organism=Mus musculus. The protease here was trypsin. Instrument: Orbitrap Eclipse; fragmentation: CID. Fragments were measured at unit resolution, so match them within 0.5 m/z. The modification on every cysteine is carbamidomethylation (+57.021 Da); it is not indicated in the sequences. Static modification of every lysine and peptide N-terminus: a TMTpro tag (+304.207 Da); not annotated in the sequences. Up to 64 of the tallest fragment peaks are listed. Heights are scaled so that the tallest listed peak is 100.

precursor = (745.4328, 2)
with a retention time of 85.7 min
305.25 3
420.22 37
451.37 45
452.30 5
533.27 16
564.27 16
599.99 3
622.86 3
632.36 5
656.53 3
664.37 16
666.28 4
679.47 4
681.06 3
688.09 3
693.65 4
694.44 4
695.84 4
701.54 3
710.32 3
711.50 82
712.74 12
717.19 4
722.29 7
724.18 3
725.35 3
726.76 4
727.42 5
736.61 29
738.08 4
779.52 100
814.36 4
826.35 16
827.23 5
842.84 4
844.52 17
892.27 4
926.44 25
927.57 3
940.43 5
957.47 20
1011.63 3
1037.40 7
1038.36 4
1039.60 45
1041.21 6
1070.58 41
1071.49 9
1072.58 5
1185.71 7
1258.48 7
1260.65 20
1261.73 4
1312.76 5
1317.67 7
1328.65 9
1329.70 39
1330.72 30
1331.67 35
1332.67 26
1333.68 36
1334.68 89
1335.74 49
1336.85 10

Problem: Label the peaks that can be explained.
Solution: y1 (451.37), y2 (564.27), y3 (711.50), y4 (826.35), y5 (957.47), y6 (1070.58), b1 (420.22), b2 (533.27), b3 (664.37), b4 (779.52), b5 (926.44), b6 (1039.60), y3-NH3 (694.44), y5-NH3 (940.43), a6 (1011.63), p-H2O²⁺ (736.61), y1 iso1 (452.30), y4 iso1 (827.23), b5 iso1 (927.57), y6 iso1 (1071.49)

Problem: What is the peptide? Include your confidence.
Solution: DIMDFLK
Reliability: 99%

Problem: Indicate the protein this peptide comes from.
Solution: UDP-glucuronosyltransferase 3A2 (Ugt3a2, Q8JZZ0), residues 128 to 134 (other genes whose proteins hold it: 1).

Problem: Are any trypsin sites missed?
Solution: There are none.

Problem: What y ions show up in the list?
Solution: y1, y2, y3, y4, y5 and y6.